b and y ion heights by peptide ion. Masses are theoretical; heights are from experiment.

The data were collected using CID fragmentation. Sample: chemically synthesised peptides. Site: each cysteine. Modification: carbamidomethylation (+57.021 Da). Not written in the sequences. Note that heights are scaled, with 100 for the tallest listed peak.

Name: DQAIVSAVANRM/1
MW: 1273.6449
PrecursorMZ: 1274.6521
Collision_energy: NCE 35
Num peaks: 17
420.202 1 y3
428.214 1 b4
491.239 1 y4
527.282 1 b5
590.308 1 y5
614.314 1 b6
661.345 1 y6
685.352 1 b7
748.377 2 y7
784.420 1 b8
847.445 1 y8
855.457 1 b9
960.530 1 y9
969.500 1 b10
1031.567 3 y10
1125.601 8 b11
1159.625 100 y11

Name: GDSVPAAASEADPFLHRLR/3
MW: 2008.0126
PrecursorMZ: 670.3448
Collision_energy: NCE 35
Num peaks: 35
260.088 1 b3
291.185 1 y4^2
347.727 1 y5^2
359.156 5 b4
421.261 1 y6^2
444.304 1 y3
456.209 1 b5
469.788 5 y7^2
527.246 1 b6
527.301 1 y8^2
562.820 1 y9^2
581.363 1 y4
598.283 1 b7
627.341 1 y10^2
694.447 1 y5
706.376 3 y12^2
741.894 1 y13^2
756.352 1 b9
777.413 2 y14^2
783.365 1 b16^2
825.939 100 y15^2
841.516 1 y6
861.416 1 b17^2
875.473 9 y16^2
885.395 1 b10
918.989 1 y17^2
938.568 1 y7
956.432 1 b11
976.503 1 y18^2
1053.595 1 y8
1071.459 1 b12
1124.632 1 y9
1168.512 1 b13
1253.675 1 y10
1428.664 1 b15

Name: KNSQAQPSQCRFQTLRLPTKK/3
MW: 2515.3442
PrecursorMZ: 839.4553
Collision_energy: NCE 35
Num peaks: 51
237.158 1 y4^2
243.145 1 b2
265.140 1 b5^2
275.208 1 y2
329.169 1 b6^2
330.177 1 b3
376.255 1 y3
421.212 1 b8^2
428.292 1 y7^2
458.236 1 b4
473.308 2 y4
478.816 1 y8^2
485.241 1 b9^2
529.273 3 b5
565.256 1 b10^2
586.392 1 y5
616.380 1 y10^2
643.307 2 b11^2
657.331 6 b6
694.430 2 y11^2
716.841 1 b12^2
742.493 2 y6
754.384 12 b7
774.446 5 y12^2
780.870 1 b13^2
841.416 1 b8
855.577 1 y7
881.991 3 y14^2
887.936 1 b15^2
930.517 100 y15^2
956.625 4 y8
965.987 10 b16^2
969.475 1 b9
994.547 25 y16^2
1022.529 6 b17^2
1030.065 40 y17^2
1071.055 1 b18^2
1084.684 2 y9
1094.094 15 y18^2
1121.579 12 b19^2
1129.505 9 b10
1137.610 55 y19^2
1185.627 27 b20^2
1194.632 55 y20^2
1231.752 2 y10
1285.607 1 b11
1387.853 1 y11
1432.675 1 b12
1560.734 1 b13
1762.974 1 y14
1774.865 1 b15

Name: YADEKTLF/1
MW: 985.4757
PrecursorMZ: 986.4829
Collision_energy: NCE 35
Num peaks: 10
279.170 1 y2
350.135 4 b3
380.218 1 y3
479.177 15 b4
508.313 4 y4
607.272 22 b5
637.356 10 y5
708.320 35 b6
752.383 5 y6
821.404 100 b7

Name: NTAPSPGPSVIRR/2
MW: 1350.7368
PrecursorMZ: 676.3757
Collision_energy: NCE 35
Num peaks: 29
216.098 32 b2
287.135 12 b3
331.220 4 y2
364.232 3 y6^2
384.188 8 b4
441.269 84 y8^2
444.304 5 y3
471.220 3 b5
484.785 6 y9^2
533.312 88 y10^2
543.373 5 y4
568.273 7 b6
568.830 100 y11^2
589.320 7 b12^2
619.354 66 y12^2
625.294 29 b7
630.405 16 y5
722.347 1 b8
727.457 16 y6
784.479 5 y7
809.379 4 b9
881.532 26 y8
908.447 8 b10
968.564 9 y9
1021.531 3 b11
1065.616 38 y10
1136.653 5 y11
1177.632 60 b12
1237.701 3 y12

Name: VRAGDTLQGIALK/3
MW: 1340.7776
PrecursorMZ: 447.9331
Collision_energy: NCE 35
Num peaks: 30
147.113 4 y1
192.621 1 b4^2
251.173 1 y5^2
256.177 1 b2
260.197 5 y2
300.659 4 b6^2
315.203 31 y6^2
327.214 1 b3
331.234 7 y3
357.201 63 b7^2
371.745 8 y7^2
384.235 3 b4
421.230 79 b8^2
422.269 6 y8^2
444.318 1 y4
479.782 1 y9^2
499.262 5 b5
501.340 60 y5
506.283 21 b10^2
508.293 1 y10^2
543.811 1 y11^2
598.343 20 b12^2
600.310 21 b6
629.398 100 y6
713.394 15 b7
742.482 2 y7
841.453 1 b8
843.530 1 y8
898.474 1 b9
1082.595 1 b11

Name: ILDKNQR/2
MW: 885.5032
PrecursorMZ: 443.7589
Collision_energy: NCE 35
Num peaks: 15
175.119 24 y1
227.175 23 b2
273.161 14 y4^2
303.178 9 y2
330.675 55 y5^2
342.202 20 b3
356.703 6 b6^2
387.217 55 y6^2
417.220 37 y3
470.297 4 b4
545.315 30 y4
584.340 3 b5
660.342 100 y5
712.399 4 b6
773.426 21 y6